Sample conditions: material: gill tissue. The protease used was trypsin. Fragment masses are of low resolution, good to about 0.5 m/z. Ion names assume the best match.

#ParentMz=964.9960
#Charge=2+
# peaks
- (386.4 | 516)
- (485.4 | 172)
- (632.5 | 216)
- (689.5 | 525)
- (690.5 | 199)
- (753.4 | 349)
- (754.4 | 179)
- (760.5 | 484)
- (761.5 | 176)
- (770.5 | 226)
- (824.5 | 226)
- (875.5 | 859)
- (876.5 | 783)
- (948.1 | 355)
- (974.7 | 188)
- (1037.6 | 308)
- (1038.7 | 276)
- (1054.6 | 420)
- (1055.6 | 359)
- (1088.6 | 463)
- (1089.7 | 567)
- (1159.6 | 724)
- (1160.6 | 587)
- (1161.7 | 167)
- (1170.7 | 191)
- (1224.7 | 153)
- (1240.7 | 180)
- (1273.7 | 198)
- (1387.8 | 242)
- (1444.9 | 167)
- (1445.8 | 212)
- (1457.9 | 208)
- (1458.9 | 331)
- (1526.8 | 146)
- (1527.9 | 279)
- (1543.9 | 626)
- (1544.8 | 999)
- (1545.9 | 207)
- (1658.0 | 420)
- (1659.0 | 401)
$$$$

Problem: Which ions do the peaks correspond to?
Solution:
* 386.4 = y3
* 485.4 = y4
* 632.5 = y5
* 689.5 = y6
* 760.5 = y7
* 875.5 = y8
* 974.7 = y9
* 1088.6 = y10
* 1159.6 = y11
* 1457.9 = y14
* 1658.0 = y16
* 770.5 = b8
* 1054.6 = b11
* 1240.7 = b13
* 1444.9 = b15
* 1543.9 = b16
* 753.4 = b8-NH3
* 824.5 = b9-NH3
* 1037.6 = b11-NH3
* 1526.8 = b16-NH3
* 690.5 = y6 isotope
* 754.4 = b8-NH3 isotope
* 761.5 = y7 isotope
* 1055.6 = b11 isotope
* 1160.6 = y11 isotope
* 1659.0 = y16 isotope

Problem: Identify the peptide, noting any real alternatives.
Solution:
1. GVDTVANLANVDAGFVNPR, confident, 99%

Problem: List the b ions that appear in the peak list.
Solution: b8, b11, b13, b15 and b16.